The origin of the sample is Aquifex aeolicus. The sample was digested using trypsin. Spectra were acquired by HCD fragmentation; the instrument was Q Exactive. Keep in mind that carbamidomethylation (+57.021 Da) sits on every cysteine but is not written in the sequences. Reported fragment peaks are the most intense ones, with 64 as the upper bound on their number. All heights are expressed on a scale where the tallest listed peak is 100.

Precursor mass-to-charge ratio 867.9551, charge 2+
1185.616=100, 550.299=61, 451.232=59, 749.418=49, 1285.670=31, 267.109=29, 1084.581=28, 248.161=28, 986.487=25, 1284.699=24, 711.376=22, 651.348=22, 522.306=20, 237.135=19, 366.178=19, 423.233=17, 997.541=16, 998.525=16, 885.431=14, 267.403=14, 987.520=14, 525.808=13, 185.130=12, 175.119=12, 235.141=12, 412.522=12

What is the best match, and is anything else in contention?
AIEHVTSFTPFGSITK (very high, 99%)

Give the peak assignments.
  248.161 y2
  749.418 y7
  997.541 y9
  1084.581 y10
  1185.616 y11
  1284.699 y12
  711.376 y13^2+
  185.130 b2
  451.232 b4
  550.299 b5
  651.348 b6
  885.431 b8
  986.487 b9
  423.233 a4
  522.306 a5
  237.135 internal-HV
  267.109 internal-EH
  366.178 internal-EHV

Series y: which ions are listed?
y2, y7, y9, y10, y11, y12 and y13.